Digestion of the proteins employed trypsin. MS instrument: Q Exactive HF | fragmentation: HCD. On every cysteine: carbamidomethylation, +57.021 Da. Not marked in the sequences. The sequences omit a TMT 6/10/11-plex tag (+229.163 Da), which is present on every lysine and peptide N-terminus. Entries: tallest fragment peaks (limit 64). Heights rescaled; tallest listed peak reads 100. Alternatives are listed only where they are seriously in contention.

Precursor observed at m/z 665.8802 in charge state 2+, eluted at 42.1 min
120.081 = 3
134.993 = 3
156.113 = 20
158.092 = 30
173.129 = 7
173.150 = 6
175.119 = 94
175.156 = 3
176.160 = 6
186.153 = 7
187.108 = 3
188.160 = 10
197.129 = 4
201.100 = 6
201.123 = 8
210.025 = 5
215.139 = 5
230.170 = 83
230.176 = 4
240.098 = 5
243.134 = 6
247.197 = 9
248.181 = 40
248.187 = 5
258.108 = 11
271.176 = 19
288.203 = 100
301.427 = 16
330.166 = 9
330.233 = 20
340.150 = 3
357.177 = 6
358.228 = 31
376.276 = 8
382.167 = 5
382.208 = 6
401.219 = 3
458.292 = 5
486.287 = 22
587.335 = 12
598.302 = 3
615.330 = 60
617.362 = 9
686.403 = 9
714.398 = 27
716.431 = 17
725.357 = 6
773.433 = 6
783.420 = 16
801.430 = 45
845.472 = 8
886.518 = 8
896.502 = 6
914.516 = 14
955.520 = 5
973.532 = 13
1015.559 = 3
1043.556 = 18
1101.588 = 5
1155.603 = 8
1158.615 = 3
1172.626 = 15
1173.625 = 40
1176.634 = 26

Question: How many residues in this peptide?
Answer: The peptide has 9 residues.

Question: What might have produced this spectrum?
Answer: QQEVSLELR
Estimated probability: 99%

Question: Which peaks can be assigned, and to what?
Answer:
ion	m/z
y1-NH3	158.092
internal SL-CO	173.129
y1	175.119
internal VS	187.108
internal SL	201.123
internal LE-CO	215.139
whole tag	230.170
internal QE-H2O	240.098
internal LE	243.134
internal QE	258.108
y2-NH3	271.176
y2	288.203
internal SLE	330.166
a1	330.233
internal QEV	357.177
b1	358.228
a2	458.292
b2	486.287
a3	587.335
b3-NH3	598.302
b3	615.330
y5	617.362
a4	686.403
b4	714.398
y6	716.431
a5	773.433
b5-H2O	783.420
b5	801.430
y7	845.472
a6	886.518
b6-H2O	896.502
b6	914.516
y8-H2O	955.520
y8	973.532
a7	1015.559
b7	1043.556

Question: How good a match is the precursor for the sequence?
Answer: The calculated m/z equals 665.8800; accordingly, the error equals +0.2 ppm.

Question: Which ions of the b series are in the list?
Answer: b1, b2, b3, b4, b5, b6 and b7.